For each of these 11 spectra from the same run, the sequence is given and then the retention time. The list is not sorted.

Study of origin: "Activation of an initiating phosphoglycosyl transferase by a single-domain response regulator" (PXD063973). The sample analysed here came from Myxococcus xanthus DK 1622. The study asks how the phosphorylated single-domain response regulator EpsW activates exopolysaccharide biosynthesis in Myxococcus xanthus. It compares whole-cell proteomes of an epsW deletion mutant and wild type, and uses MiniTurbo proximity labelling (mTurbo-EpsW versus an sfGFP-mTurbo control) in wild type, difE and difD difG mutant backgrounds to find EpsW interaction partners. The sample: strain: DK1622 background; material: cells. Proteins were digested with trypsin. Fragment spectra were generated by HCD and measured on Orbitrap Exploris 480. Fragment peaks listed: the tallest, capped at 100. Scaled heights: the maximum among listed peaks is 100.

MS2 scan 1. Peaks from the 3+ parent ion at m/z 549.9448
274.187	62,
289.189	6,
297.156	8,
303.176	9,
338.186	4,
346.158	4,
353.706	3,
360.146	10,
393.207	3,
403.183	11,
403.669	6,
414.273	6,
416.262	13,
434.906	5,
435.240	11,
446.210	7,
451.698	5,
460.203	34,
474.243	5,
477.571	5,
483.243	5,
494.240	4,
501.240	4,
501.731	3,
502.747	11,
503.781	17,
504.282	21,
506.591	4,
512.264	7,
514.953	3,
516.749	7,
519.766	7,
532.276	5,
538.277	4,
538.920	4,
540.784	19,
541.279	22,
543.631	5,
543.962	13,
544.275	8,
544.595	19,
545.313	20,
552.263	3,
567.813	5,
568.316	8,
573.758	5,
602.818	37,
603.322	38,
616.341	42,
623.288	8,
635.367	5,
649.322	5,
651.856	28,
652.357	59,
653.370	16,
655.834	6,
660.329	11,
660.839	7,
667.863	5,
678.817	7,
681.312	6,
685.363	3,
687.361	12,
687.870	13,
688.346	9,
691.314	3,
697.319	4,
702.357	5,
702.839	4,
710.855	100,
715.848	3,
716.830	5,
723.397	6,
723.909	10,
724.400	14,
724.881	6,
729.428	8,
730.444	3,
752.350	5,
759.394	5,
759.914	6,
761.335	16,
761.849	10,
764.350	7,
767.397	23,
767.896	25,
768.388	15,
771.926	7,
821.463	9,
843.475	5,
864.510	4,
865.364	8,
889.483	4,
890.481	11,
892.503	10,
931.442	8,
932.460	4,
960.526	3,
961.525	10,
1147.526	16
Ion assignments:
ion	m/z
y3	303.176
b3	338.186
b6++	346.158
b7++	403.183
y4	416.262
b8-NH3++	451.698
b8++	460.203
y13+++	483.243
b9++	516.749
precursor-NH3+++	544.275
y5	545.313
b10++	552.263
y6	616.341
y12++	655.834
b6	691.314
y13-NH3++	715.848
y7	729.428
y8	843.475
Candidate: LSHSEHNNLAELGAR
Certainty: confident
Retention time: 13.7 min

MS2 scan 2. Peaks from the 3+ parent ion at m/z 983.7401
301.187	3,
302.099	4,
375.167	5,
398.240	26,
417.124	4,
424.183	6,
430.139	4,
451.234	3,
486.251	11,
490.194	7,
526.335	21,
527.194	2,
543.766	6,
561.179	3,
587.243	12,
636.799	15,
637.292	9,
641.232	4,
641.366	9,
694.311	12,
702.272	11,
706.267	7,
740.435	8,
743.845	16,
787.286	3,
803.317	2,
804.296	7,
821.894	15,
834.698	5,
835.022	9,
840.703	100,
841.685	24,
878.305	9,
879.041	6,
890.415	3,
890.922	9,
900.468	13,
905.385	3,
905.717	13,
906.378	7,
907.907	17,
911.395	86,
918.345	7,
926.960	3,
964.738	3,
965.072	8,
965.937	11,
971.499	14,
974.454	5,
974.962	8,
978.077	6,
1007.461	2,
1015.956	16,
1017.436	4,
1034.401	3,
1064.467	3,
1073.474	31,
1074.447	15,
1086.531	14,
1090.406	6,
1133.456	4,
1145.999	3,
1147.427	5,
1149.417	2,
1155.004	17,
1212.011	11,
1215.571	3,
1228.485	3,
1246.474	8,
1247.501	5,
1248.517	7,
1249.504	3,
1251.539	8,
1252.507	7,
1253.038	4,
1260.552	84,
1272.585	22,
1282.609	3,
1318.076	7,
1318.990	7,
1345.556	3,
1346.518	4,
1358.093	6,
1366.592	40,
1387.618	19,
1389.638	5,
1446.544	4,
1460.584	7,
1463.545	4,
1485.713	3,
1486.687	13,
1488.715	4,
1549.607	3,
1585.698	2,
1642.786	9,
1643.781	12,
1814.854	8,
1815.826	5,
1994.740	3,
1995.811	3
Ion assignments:
ion	m/z
y3	301.187
internal-DGE	302.099
internal-PNY	375.167
y4	398.240
internal-DGED	417.124
internal-PDPN	424.183
b4	430.139
y9++	486.251
internal-DPNY	490.194
y5	526.335
b5	527.194
y10++	543.766
internal-PDPNY	587.243
y12++	636.799
b6	641.232
y6	641.366
y13++	694.311
internal-PDPNYD	702.272
internal-PNYDTD	706.267
y7	740.435
y14++	743.845
b7-NH3	787.286
b7	804.296
y16++	821.894
y25+++	879.041
y8	900.468
y18++	907.907
y26+++	911.395
y27+++	964.738
y27+++ iso1	965.072
y9	971.499
precursor-NH3+++	978.077
y20++	1015.956
y21-H2O++	1064.467
y21++	1073.474
y10	1086.531
y22-H2O++	1145.999
y22++	1155.004
y23++	1212.011
y11	1215.571
y24-H2O++	1251.539
y24++	1260.552
y12	1272.585
y25++	1318.076
y26-NH3++	1358.093
y26++	1366.592
y13	1387.618
b14	1463.545
y14	1486.687
y16	1642.786
y16 iso1	1643.781
y18	1814.854
Candidate: GC[+57.0215]PDPNYDTDGDGVVDGEDAC[+57.0215]VDKPGPK
Certainty: confident
Retention time: 17.5 min

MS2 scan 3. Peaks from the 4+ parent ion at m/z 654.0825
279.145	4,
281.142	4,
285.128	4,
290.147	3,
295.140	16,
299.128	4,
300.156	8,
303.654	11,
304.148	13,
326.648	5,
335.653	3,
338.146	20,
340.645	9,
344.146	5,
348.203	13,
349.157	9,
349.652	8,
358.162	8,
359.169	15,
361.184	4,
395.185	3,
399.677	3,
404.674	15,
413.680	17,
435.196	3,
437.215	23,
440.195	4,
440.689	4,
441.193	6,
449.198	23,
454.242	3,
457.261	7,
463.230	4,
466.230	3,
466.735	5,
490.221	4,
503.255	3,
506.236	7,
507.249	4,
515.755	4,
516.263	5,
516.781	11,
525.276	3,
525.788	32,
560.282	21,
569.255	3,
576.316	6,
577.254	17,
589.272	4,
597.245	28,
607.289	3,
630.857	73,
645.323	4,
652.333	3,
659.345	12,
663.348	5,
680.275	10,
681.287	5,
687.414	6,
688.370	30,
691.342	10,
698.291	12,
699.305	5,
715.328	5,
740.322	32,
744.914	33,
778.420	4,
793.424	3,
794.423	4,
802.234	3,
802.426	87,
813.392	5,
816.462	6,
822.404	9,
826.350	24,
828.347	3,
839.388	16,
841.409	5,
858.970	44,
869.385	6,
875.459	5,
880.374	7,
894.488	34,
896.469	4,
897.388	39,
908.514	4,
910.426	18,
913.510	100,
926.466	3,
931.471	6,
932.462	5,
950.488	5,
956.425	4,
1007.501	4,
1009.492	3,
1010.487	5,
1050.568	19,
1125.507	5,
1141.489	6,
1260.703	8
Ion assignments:
ion	m/z
b5++	299.128
internal-ALD	300.156
b3	338.146
b6-H2O++	340.645
internal-DLD	344.146
internal-PIH	348.203
b6++	349.652
b7-H2O++	404.674
b7++	413.680
internal-HPEA	435.196
b4	437.215
b8-H2O++	440.195
b8-NH3++	440.689
b8++	449.198
y8++	457.261
internal-DPIH	463.230
y9-H2O++	516.781
y9++	525.788
a5	569.255
b5	597.245
y11++	630.857
y6	687.414
y12++	688.370
b6	698.291
y13++	744.914
y14-H2O++	793.424
y14++	802.426
y7	816.462
b7	826.350
y15++	858.970
y16++	894.488
b8	897.388
y8	913.510
y9	1050.568
b10	1125.507
y11	1260.703
Candidate: AHEVC[+57.0215]TQALDLDPIHPEANTLIR
Certainty: confident
Probable second peptide in the scan: NAHSATTWSGQYVGGAEAR, charge 3, m/z 654.97; its peaks: y5 503.255, y6 560.282, y7 659.345, b8 869.385, b9 956.425
Retention time: 27.3 min

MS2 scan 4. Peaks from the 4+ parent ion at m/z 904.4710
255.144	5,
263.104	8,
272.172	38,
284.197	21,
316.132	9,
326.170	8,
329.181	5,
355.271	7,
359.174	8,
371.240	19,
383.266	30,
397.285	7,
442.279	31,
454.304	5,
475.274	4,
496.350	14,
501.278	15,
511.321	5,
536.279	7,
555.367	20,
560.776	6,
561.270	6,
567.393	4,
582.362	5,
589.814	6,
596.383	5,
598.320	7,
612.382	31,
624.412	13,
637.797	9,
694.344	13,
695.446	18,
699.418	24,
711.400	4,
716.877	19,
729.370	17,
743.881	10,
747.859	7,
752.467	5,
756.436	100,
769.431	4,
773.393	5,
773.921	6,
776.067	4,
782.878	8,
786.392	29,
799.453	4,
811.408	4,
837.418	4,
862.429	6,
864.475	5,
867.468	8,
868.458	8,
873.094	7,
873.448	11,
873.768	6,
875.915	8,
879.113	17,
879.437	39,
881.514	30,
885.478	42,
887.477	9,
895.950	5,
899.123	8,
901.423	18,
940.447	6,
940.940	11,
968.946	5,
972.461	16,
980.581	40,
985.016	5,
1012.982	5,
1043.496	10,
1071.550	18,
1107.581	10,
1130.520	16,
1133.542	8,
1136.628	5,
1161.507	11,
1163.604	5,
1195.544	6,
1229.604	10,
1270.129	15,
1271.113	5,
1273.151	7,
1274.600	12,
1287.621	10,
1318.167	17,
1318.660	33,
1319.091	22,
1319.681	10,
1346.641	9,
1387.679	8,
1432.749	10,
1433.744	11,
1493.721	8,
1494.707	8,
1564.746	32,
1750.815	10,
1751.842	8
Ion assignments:
ion	m/z
y2-NH3	255.144
y2	272.172
b3	284.197
internal-WE	316.132
internal-EVP	326.170
internal-SGLA	329.181
a4	355.271
y3	371.240
b4	383.266
y4	442.279
internal-LVLQ	454.304
b5	496.350
y10++	536.279
y5	555.367
y6	612.382
b6	624.412
b7	695.446
y7	699.418
b8	752.467
y8	756.436
b9-NH3	864.475
y9-H2O	867.468
y9-NH3	868.458
y24+++	879.113
b9	881.514
y9	885.478
b10	980.581
y10	1071.550
b22++	1163.604
y24++	1318.167
y24++ iso1	1318.660
b28-NH3++	1493.721
Candidate: AVLVLQAGEVPPSINFEHPTPEFAWEGSGLAVPR
Certainty: confident
Retention time: 38.1 min

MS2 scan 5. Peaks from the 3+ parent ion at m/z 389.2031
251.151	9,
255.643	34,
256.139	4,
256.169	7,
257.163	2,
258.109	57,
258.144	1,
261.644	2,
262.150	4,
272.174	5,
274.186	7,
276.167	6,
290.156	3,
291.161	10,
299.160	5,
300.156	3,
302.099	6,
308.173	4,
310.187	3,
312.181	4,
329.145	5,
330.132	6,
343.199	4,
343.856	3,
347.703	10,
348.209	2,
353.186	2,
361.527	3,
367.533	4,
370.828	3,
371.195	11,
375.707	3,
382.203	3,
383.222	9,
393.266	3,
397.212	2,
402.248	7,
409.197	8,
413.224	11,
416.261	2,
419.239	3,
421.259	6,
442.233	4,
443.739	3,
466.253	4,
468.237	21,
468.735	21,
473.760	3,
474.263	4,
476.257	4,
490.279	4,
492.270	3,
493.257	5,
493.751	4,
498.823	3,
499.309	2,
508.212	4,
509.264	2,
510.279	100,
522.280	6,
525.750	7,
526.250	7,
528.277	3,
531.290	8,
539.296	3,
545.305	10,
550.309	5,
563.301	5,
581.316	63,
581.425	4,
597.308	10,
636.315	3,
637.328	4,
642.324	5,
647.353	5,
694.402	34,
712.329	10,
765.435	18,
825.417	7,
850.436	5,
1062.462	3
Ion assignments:
ion	m/z
y4++	255.643
internal-DAA	258.109
y2	276.167
y5++	291.161
b3	330.132
y6++	347.703
internal-DAAL	371.195
y7++	383.222
y3	413.224
internal-LAPH	419.239
y9++	476.257
y4-H2O	492.270
y4-NH3	493.257
y4	510.279
y5-H2O	563.301
y5	581.316
y6	694.402
y7	765.435
Candidate: DVDAALAPHTR
Certainty: confident
Retention time: 14.5 min

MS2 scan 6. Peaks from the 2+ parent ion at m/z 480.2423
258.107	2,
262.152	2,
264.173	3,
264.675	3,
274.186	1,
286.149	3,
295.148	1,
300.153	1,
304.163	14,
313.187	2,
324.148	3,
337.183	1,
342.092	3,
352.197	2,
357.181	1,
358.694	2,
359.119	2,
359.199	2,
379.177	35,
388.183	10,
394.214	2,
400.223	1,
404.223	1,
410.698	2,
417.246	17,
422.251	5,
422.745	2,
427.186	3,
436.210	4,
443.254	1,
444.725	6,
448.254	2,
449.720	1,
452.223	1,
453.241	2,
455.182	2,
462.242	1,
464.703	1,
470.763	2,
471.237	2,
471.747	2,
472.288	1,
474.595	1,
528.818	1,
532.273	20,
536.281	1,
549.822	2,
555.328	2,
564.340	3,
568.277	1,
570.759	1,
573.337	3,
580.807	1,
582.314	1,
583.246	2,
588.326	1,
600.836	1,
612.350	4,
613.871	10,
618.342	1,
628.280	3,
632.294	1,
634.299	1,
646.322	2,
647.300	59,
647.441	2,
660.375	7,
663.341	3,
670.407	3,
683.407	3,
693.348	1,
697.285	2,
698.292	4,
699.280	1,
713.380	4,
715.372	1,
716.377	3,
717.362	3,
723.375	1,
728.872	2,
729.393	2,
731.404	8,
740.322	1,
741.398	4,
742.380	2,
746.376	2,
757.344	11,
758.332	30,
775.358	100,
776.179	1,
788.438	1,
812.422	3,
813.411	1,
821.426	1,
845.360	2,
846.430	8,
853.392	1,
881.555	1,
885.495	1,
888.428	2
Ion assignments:
ion	m/z
y2-H2O	286.149
y2	304.163
b3	313.187
internal-QDD	359.119
y6-H2O++	379.177
y6++	388.183
y3-NH3	400.223
y3	417.246
y7-NH3++	436.210
y7++	444.725
precursor-H2O++	471.237
y4	532.273
y5	647.300
y6-H2O	757.344
y6-NH3	758.332
y6	775.358
Candidate: ALQDDLER
Certainty: confident
Retention time: 15.4 min

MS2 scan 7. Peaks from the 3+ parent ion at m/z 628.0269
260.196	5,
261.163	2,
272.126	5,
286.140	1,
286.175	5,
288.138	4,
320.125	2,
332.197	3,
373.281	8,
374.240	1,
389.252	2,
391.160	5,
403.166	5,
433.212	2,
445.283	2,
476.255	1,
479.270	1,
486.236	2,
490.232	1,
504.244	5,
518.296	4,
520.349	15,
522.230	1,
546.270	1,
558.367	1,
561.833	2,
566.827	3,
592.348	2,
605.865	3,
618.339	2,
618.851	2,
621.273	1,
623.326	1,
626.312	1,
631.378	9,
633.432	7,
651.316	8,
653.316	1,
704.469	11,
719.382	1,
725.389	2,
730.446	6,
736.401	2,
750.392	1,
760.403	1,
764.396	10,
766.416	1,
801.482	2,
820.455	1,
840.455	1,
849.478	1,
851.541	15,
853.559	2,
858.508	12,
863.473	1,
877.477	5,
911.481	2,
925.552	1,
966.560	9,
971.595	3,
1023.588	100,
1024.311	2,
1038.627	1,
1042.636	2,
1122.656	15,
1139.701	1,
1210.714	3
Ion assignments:
ion	m/z
b3	286.175
y3	389.252
y4	518.296
y12++	605.865
y5	631.378
y6	730.446
y7	801.482
b9	840.455
y8	858.508
b10	911.481
y9	971.595
y10	1042.636
y12	1210.714
Candidate: SVVLSGEPAALGAVLETLR
Certainty: confident
Probable second peptide in the scan: MVGDFAIFLLK, charge 2, m/z 627.35; its peaks: y2 260.196, b3 288.138, y3 373.281, b4 403.166, y4 520.349, b6 621.273, y5 633.432, y6 704.469, y7 851.541, y9 1023.588, y10 1122.656
Retention time: 41.2 min

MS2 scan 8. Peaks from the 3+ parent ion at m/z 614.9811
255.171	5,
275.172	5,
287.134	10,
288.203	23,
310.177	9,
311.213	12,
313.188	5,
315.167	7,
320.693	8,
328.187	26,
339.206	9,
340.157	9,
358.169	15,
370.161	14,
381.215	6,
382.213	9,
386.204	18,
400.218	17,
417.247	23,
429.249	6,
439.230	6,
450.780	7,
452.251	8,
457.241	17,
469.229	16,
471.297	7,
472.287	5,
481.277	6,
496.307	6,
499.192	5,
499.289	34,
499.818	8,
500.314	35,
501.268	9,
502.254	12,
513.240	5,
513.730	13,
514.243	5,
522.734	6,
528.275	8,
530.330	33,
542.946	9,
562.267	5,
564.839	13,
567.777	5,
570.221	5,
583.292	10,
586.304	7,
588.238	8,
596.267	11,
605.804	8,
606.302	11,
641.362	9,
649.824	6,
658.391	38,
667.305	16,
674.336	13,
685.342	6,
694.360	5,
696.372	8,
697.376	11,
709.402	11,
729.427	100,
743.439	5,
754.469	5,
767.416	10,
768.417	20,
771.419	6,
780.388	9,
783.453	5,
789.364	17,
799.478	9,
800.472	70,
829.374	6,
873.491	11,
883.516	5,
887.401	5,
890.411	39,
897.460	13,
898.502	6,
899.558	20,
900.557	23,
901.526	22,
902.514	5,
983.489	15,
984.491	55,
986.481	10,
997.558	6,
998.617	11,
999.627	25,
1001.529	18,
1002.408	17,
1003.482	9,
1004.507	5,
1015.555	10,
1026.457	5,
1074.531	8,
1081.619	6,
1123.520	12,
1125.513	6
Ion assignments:
ion	m/z
internal-ASQ	287.134
y2	288.203
internal-AQL	313.188
internal-SQV	315.167
y5-H2O++	320.693
b4	358.169
internal-ASQV	386.204
y3-NH3	400.218
y3	417.247
a5	429.249
b5-H2O	439.230
b5	457.241
b6	528.275
y4	530.330
y5-NH3	641.362
y12-NH3++	649.824
y5	658.391
y13-NH3++	685.342
y6	729.427
y9	1015.555
b11-NH3	1026.457
Candidate: AASQVANGENTAAQLEIR
Certainty: confident
Probable second peptide in the scan: NESEALMAAYK, charge 2, m/z 613.79; its peaks: y2 310.177, y3 381.215, y4 452.251, y5 583.292, y6 696.372, y7 767.416, y9 983.489
Retention time: 20.2 min

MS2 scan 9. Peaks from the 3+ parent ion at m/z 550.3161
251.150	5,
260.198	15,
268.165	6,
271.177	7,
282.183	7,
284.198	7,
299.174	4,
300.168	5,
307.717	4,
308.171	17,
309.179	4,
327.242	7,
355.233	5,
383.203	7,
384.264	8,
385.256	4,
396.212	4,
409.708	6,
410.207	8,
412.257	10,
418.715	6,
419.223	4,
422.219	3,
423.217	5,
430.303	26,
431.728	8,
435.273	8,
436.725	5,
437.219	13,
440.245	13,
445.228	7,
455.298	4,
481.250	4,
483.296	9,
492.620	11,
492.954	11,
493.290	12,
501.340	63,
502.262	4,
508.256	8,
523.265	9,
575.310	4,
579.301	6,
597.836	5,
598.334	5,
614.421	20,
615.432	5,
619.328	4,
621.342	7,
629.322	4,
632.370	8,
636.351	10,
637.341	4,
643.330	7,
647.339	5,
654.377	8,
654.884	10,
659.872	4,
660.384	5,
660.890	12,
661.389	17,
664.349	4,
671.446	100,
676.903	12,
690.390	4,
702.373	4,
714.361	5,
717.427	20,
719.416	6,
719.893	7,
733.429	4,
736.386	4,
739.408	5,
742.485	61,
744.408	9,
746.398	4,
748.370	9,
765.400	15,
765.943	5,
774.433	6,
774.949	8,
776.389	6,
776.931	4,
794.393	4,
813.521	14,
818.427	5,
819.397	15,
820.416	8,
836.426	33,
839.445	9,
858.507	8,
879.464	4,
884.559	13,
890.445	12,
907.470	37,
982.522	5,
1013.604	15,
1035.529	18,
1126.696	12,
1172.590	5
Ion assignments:
ion	m/z
internal-HL	251.150
y2	260.198
internal-GLI	284.198
internal-GIAG	299.174
y6++	307.717
internal-IGH	308.171
internal-IAGL	355.233
b7++	383.203
b8-H2O++	409.708
b8-NH3++	410.207
b8++	418.715
internal-NIGH	422.219
y4	430.303
internal-GHLE	437.219
b9-H2O++	445.228
b10-NH3++	481.250
y5	501.340
b5	523.265
y6	614.421
b6-NH3	619.328
y13++	632.370
b6	636.351
y14++	660.890
y14++ iso1	661.389
y7	671.446
y15++	717.427
y8	742.485
b7-NH3	748.370
b7	765.400
y16-NH3++	765.943
y9	813.521
b8-H2O	818.427
b8-NH3	819.397
b8	836.426
y10	884.559
b9-NH3	890.445
b9	907.470
y11	1013.604
b11	1035.529
y12	1126.696
Candidate: TNIGHLEAAAGIAGLIK
Certainty: confident
Retention time: 30.0 min

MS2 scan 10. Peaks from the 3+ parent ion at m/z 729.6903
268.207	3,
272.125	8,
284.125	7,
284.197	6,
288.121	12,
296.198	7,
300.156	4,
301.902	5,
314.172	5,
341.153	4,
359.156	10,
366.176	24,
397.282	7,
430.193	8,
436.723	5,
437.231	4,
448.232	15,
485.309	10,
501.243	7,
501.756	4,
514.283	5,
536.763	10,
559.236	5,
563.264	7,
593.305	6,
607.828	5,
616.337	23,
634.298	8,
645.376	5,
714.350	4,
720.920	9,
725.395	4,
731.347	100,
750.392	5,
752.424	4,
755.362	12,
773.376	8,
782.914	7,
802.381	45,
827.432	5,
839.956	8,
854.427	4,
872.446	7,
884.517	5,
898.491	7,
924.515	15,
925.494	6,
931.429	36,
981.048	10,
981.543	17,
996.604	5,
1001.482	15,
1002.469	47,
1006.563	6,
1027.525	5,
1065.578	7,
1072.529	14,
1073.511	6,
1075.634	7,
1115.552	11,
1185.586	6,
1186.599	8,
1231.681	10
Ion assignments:
ion	m/z
internal-AEA	272.125
internal-PAD	284.125
b3	288.121
internal-VEA	300.156
internal-EAL	314.172
b4	359.156
y6++	366.176
b5	430.193
y3	448.232
b6	559.236
y4	563.264
y5	634.298
y6	731.347
b8-H2O	755.362
b8	773.376
y7	802.381
b9-H2O	854.427
b9	872.446
y8	931.429
b10	1001.482
y9	1002.469
b11	1072.529
y10	1115.552
b12	1185.586
y11	1186.599
Candidate: SAEAAETLVEALAEAPADWSR
Certainty: confident
Retention time: 41.1 min

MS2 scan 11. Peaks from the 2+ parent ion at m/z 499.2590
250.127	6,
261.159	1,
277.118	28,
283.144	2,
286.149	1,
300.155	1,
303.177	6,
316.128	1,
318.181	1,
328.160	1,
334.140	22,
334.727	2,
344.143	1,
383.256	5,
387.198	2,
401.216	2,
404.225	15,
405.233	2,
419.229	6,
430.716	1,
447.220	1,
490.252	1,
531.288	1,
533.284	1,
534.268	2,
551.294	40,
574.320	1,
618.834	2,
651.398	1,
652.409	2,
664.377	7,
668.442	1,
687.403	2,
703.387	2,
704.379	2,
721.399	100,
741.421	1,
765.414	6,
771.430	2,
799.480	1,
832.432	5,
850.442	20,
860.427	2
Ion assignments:
ion	m/z
internal-LF	261.159
b2	277.118
y3-NH3	286.149
internal-EGL	300.155
y3	303.177
b3-H2O	316.128
internal-GLF	318.181
b3	334.140
y4-NH3	387.198
y4	404.225
a4	419.229
b4	447.220
precursor-H2O++	490.252
y5-H2O	533.284
y5-NH3	534.268
y5	551.294
y6	664.377
y7-H2O	703.387
y7-NH3	704.379
y7	721.399
y8-H2O	832.432
y8	850.442
Candidate: FEGLFTGAR
Certainty: confident
Retention time: 24.9 min